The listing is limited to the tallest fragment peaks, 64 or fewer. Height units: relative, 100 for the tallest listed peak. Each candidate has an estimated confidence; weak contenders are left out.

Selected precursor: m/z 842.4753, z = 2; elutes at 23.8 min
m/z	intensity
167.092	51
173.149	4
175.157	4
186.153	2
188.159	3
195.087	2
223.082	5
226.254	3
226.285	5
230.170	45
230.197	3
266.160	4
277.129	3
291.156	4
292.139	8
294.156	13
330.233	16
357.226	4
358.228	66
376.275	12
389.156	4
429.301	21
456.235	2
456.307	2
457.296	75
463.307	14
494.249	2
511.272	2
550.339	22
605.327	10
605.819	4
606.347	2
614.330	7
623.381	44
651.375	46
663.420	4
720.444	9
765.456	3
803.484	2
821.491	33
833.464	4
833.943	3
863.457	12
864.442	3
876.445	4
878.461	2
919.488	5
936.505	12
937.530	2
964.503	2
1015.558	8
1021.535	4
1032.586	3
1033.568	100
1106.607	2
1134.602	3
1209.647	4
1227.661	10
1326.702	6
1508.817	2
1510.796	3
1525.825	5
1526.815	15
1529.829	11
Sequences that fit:
- (tmt)-QVH(cam)PDTGISSK(tmt), 0.90
Precursor mass error: +0.2 ppm
Intensity explained: 78%
Precursor neutral mass: 1682.936 Da
Stretches of unproven order: P4-D5
Annotated peaks: tag ion 230.170; int VH(cam)-CO 266.160; int H(cam)P 292.139; int VH(cam) 294.156; a1 330.233; b1 358.228; y1 376.275; a2 429.301; b2 457.296; y2 463.307; y3 550.339; y9-H2O 2+ 605.327; y9-NH3 2+ 605.819; y9 2+ 614.330; a3 623.381; b3 651.375; y4 663.420; y5 720.444; y6-H2O 803.484; y6 821.491; p-H2O 2+ 833.464; b5 863.457; y7-NH3 919.488; a6 936.505; b6 964.503; y8-H2O 1015.558; y8 1033.568; a8 1106.607; b8 1134.602; y9-H2O 1209.647; y9 1227.661

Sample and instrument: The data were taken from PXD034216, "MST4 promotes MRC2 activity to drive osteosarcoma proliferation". Sample from Homo sapiens. Sample conditions: strain: SaOS-2; material: osteosarcoma cells; tmt mix: MST4 overexpression and empty vector control, three replicates each. Digested with trypsin. Fragmentation by HCD; spectra measured on Orbitrap Fusion.